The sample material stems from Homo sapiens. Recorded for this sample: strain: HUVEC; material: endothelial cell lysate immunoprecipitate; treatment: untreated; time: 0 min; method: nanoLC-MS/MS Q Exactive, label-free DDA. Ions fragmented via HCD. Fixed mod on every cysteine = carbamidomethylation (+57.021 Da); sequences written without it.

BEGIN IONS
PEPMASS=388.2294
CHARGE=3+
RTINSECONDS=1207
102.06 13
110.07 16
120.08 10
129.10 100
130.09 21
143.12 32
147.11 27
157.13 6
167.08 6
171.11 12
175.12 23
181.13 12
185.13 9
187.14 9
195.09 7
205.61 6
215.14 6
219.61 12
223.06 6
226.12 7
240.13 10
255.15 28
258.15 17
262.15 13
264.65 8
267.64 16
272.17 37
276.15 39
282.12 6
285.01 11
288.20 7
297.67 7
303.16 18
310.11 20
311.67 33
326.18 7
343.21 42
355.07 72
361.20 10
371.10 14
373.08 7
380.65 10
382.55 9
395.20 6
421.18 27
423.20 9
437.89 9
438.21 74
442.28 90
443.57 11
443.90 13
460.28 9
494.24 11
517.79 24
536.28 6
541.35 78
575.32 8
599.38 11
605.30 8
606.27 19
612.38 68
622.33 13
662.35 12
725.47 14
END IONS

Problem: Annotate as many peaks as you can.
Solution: 175.12 = y1 +R, 272.17 = y2 +P, 343.21 = y3 +A, 442.28 = y4 +V, 541.35 = y5 +V, 612.38 = y6 +A, 725.47 = y7 +L, 460.28 = y9++ +GH, 517.79 = y10++ +N[+0.9840], 438.21 = b4, 219.61 = b4++, 276.15 = b5++ +L, 622.33 = b6 +A, 311.67 = b6++, 361.20 = b7++ +V, 255.15 = y2-NH3, 326.18 = y3-NH3, 226.12 = b2-H2O, 421.18 = b4-NH3, 267.64 = b5-NH3++, 605.30 = b6-NH3, 303.16 = b6-NH3++, 382.55 = precursor-NH3+++, 143.12 = int. AV-CO, 157.13 = int. LA-CO, 171.11 = int. AV, 185.13 = int. LA, 195.09 = int. GH, 310.11 = int. N[+0.9840]GH, 423.20 = int. N[+0.9840]GHL, 110.07 = immonium H

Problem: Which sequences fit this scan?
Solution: KN[+0.9840]GHLAVVAPR, confident, 99%